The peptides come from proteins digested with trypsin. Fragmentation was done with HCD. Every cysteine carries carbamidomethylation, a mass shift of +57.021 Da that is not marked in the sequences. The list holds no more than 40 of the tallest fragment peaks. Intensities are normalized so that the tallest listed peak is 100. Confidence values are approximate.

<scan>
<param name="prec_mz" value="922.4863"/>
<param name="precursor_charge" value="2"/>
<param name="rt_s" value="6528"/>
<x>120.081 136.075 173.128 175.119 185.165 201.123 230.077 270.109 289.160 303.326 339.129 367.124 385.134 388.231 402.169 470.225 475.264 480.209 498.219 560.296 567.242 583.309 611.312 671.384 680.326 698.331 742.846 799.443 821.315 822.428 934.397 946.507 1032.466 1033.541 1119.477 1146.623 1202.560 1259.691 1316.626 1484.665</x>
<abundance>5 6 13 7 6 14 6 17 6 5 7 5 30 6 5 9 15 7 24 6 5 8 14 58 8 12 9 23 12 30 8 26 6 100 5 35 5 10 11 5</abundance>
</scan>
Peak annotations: 175.119 (y1 +R) | 289.160 (y2 +N) | 388.231 (y3 +V) | 475.264 (y4 +S) | 671.384 (y6 +PV) | 799.443 (y7 +Q) | 946.507 (y8 +F) | 1033.541 (y9 +S) | 1146.623 (y10 +I) | 1259.691 (y11 +L) | 822.428 (y15^2) | 201.123 (b2 +LS) | 470.225 (b5 +PGD) | 698.331 (b7 +DL) | 567.242 (b6-18) | 680.326 (b7-18) | 173.128 (a2) | 270.109 (internal PGD) | 385.134 (internal PGDD) | 498.219 (internal PGDDL) | 120.081 (F immonium)
Candidates, best first:
* LSPGDDLISFQPVSVNR (prob. 99%)
Modified residues: none
Formula: C81H130N22O27
Calculated monoisotopic mass: 1842.9476 Da
Precursor error: +5.7 ppm
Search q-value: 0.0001
Measured neutral mass: 1842.958 Da